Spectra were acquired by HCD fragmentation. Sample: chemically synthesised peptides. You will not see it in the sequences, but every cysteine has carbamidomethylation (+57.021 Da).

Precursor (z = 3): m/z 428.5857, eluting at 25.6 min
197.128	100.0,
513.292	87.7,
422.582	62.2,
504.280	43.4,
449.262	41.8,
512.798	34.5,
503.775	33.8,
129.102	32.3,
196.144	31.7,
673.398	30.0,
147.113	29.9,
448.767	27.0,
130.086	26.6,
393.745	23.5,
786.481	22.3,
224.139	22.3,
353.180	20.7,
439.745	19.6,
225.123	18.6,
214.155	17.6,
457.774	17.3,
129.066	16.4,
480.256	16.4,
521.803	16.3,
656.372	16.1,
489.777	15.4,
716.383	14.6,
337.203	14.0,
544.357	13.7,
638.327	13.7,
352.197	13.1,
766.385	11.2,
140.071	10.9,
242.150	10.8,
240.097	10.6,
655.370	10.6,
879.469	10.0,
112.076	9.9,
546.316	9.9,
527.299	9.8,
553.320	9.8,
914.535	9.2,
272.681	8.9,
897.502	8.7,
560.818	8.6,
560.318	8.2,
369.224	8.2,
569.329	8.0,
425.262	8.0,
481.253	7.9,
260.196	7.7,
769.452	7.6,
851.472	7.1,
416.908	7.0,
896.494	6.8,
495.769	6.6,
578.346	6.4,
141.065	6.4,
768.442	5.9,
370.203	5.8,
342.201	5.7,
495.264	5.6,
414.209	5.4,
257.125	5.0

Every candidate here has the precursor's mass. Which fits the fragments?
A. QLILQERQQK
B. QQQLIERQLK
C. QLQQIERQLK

Best fit: C
Match counts for b and y ions: 5 for A, 12 for B and 14 for C.

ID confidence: high
Peak identities: 129.102: y1-H2O; 130.086: y1-NH3; 147.113: y1; 214.155: a2; 224.139: b2-H2O; 225.123: b2-NH3; 242.150: b2; 257.125: internal-QQ; 260.196: y2; 272.681: y4 2+; 337.203: y5 2+; 352.197: b3-H2O; 353.180: b3-NH3; 393.745: y6 2+; 414.209: internal-ERQ; 422.582: p-H2O 3+; 439.745: b7-H2O 2+; 448.767: y7-H2O 2+; 449.262: y7-NH3 2+; 457.774: y7 2+; 480.256: b4-H2O; 503.775: b8-H2O 2+; 512.798: y8-H2O 2+; 513.292: y8-NH3 2+; 521.803: y8 2+; 544.357: y4; 560.318: b9-H2O 2+; 560.818: b9-H2O 2+ 13C; 578.346: y9 2+; 656.372: y5-NH3; 673.398: y5; 769.452: y6-NH3; 786.481: y6; 879.469: b7-NH3; 896.494: b7; 914.535: y7